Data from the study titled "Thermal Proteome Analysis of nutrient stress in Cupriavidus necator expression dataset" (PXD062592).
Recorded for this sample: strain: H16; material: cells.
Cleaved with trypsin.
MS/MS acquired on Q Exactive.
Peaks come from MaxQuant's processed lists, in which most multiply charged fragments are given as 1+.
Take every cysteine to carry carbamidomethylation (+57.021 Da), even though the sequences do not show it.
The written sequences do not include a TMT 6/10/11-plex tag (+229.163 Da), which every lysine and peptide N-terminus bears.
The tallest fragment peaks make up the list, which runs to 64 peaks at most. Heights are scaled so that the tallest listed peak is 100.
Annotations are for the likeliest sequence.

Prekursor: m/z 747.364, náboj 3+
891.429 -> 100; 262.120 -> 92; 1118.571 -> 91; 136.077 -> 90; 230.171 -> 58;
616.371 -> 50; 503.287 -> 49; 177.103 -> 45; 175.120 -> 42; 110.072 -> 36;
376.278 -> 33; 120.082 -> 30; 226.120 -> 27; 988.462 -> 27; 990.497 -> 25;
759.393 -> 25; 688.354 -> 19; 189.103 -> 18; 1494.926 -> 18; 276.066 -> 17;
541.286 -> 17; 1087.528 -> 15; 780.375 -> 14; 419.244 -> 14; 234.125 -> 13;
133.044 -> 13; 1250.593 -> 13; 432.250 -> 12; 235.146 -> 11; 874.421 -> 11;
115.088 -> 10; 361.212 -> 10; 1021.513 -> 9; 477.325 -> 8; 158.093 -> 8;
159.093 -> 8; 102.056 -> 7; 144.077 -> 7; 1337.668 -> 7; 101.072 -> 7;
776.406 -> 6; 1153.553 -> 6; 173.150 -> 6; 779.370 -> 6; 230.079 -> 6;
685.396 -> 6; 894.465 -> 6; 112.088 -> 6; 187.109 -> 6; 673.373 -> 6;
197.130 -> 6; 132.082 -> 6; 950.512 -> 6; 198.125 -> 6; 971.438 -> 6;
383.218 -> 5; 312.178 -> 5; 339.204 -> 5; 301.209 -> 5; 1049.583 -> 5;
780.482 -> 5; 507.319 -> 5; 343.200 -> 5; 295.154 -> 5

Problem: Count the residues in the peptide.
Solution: Residue count: 18.

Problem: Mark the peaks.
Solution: {"175.12": "y_1", "312.18": "y_2", "383.22": "y_3", "541.29": "y_5", "688.35": "y_6", "759.39": "y_7", "874.42": "y_8", "988.46": "y_9", "1087.53": "y_10", "1250.59": "y_11", "361.21": "b_1", "432.25": "b_2", "503.29": "b_3", "616.37": "b_4", "776.41": "b_5", "891.43": "b_6", "990.50": "b_7", "1153.55": "b_8", "158.09": "y_1-NH3", "295.15": "y_2-NH3", "234.13": "y_4-NH3++", "971.44": "y_9-NH3", "230.08": "ND internal", "276.07": "CD internal", "110.07": "immonium H", "112.09": "immonium R-NH3", "120.08": "immonium F", "133.04": "immonium C(cam)", "136.08": "immonium Y", "230.17": "whole tag"}

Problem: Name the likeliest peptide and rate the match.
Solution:
1. MAALCDVYVNDAFGTAHR (99%)

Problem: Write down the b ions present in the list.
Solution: b1, b2, b3, b4, b5, b6, b7 and b8.